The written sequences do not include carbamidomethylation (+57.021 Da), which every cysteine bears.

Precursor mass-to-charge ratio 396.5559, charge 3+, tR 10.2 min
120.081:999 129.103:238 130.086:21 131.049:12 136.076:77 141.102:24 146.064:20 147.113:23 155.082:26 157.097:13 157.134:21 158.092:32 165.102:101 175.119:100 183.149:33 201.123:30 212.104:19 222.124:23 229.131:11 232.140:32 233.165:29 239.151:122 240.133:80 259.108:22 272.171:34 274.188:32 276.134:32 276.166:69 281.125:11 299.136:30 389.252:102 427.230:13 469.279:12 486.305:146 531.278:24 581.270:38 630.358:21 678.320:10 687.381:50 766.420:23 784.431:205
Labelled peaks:
- Imm-F, 120.081
- int. PG, 155.082
- y1-NH3, 158.092
- y1, 175.119
- int. PGG, 212.104
- b2-NH3, 259.108
- b2, 276.134
- y2, 276.166
- int. PGGS, 299.136
- y3, 389.252
- y4-NH3, 469.279
- y4, 486.305
- y6, 630.358
- y7, 687.381
- y8-H2O, 766.420
- y8, 784.431
Top candidate: FQKPGGSPITR
Reliability: 50%
Other candidates: FQKPGGSPLTR [50%]
The sequence fits with Ile and with Leu.
Precursor neutral mass: 1186.646 Da

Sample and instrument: Digestion: trypsin. Data were collected on Q Exactive.